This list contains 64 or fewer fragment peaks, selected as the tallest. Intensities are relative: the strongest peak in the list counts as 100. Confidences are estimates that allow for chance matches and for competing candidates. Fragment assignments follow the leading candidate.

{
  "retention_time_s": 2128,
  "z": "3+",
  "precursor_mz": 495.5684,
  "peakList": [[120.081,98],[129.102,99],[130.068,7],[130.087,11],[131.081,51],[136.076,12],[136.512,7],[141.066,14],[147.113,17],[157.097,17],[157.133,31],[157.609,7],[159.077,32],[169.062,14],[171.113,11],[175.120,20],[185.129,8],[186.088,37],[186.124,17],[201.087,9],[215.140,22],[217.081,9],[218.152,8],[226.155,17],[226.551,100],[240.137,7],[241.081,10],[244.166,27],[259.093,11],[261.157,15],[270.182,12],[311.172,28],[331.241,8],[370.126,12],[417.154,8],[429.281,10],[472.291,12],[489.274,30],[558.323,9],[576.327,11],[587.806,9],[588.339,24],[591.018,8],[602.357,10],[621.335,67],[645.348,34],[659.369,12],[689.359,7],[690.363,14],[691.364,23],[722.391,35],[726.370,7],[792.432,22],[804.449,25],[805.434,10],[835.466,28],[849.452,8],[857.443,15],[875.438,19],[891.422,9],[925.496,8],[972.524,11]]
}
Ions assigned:
  147.113 y1 +K
  244.166 y2 +P
  429.281 y4 +GK
  558.323 y5 +E
  645.348 y6 +S
  792.432 y7 +F
  159.077 b2 +SA
  417.154 b4 +EE
  129.102 y1-H2O
  130.087 y1-NH3
  226.155 y2-H2O
  141.066 b2-H2O
  131.081 a2
  120.081 immonium F
ID: SAEEEFFSEGKPK
Estimated confidence: 99%
Calculated mass: 1483.6831 Da
Error: +0.2 ppm
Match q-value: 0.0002

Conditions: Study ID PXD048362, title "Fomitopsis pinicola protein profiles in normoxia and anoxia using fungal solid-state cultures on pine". Sample from Fomitopsis pinicola. The peptides come from proteins digested with trypsin. The experiment used Orbitrap Exploris 480 as its mass spectrometer.